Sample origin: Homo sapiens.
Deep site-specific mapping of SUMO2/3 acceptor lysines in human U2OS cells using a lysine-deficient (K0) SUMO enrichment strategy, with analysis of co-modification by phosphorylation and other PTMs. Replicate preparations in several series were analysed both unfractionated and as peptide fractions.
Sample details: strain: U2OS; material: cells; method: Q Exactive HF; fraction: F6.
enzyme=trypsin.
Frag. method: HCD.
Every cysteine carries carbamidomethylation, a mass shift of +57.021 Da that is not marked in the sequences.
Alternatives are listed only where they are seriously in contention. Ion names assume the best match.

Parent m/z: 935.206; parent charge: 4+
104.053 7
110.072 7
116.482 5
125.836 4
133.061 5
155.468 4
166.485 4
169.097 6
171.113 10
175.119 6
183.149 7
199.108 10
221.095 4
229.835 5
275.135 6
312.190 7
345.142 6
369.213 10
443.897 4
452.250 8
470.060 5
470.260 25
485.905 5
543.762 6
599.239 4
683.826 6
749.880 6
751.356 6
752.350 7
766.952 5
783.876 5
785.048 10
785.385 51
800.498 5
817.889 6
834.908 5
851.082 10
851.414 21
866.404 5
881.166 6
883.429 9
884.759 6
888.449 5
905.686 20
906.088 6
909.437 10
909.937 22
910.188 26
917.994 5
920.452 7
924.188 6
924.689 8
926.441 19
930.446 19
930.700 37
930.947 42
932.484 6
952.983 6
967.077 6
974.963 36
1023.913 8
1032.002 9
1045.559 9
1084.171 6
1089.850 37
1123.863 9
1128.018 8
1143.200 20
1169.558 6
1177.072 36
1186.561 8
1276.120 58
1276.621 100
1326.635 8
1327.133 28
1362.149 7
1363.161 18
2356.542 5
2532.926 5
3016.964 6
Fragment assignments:
175.119	y1
749.880	y11 2+
909.437	y14 2+
974.963	y15 2+
1177.072	y19 2+
785.048	y19 3+
1276.120	y21 2+
851.082	y21 3+
1326.635	y22 2+
884.759	y22 3+
1362.149	y23 2+
1089.850	y28 3+
199.108	b2
312.190	b3
369.213	b4
470.260	b5
883.429	b9
1186.561	b12
452.250	b5-H2O
866.404	b9-NH3
171.113	a2
930.446	parent-H2O 4+
930.700	parent-NH3 4+
104.053	Imm-M
110.072	Imm-H
785.385	y19 3+ 13C
851.414	y21 3+ 13C
909.937	y14 2+ 13C
930.947	parent-NH3 4+ 13C
1276.621	y21 2+ 13C
1327.133	y22 2+ 13C
Proposed peptides:
- TPIGTPAMNMATPTPGHIMSMTPEQLQAWRWER with an M+1 precursor: good, 90%
Modified residues: none | Chemical formula: C163H254N46O47S4 | Calculated monoisotopic mass: 3735.7782 Da | Share of listed intensity explained: 64% | Source protein: Splicing factor 3B subunit 1 (SF3B1, O75533) | Location: 358-390 | Precursor neutral mass: 3736.795 Da (M+1 peak)